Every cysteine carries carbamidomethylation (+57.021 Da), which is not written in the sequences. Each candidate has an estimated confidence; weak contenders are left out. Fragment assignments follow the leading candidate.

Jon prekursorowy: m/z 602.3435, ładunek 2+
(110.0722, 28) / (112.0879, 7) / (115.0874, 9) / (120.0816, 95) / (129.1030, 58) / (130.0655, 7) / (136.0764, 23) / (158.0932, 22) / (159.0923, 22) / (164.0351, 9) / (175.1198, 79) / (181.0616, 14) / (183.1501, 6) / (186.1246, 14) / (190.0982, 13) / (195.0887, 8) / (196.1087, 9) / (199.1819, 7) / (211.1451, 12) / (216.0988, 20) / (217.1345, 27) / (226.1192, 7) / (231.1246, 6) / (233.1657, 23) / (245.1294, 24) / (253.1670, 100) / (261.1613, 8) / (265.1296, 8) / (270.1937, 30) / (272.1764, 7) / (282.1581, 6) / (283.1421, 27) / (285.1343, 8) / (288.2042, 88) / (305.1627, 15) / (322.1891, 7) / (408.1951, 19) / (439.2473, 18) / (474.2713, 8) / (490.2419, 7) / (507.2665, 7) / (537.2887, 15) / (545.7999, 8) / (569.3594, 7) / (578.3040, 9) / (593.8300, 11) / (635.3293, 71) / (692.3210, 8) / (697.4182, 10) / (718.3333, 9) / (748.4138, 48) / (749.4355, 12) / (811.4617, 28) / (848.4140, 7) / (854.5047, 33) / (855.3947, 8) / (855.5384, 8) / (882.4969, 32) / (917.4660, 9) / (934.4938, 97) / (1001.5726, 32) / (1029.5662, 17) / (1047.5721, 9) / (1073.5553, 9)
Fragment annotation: 175.1198 y1 +R | 322.1891 y2 +F | 507.2665 y4 +NA | 578.3040 y5 +A | 635.3293 y6 +G | 748.4138 y7 +L | 934.4938 y8 +W | 545.7999 y9^2+ +R | 270.1937 b2 +LR | 569.3594 b4 +WL | 697.4182 b6 +GA | 811.4617 b7 +N | 882.4969 b8 +A | 1029.5662 b9 +F | 158.0932 y1-NH3 | 305.1627 y2-NH3 | 490.2419 y4-NH3 | 917.4660 y8-NH3 | 537.2887 y9-NH3^2+ | 253.1670 b2-NH3 | 439.2473 b3-NH3 | 854.5047 a8 | 1001.5726 a9 | 593.8300 precursor-NH3^2+ | 112.0879 imm. R-NH3 | 120.0816 imm. F | 159.0923 imm. W
Peptide matches:
* LRWLGANAFR, probability 0.99
Formula: C56H86N18O12; Theoretical neutral mass: 1202.6673 Da; Precursor mass error: +4.3 ppm; Share of listed intensity explained: 59%; Bonds covered: 9 of 9; Protein's organism: Homo sapiens; Order not fixed by the main ion series: none

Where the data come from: The sample analysed here came from Homo sapiens. MS2 fragmentation method: HCD.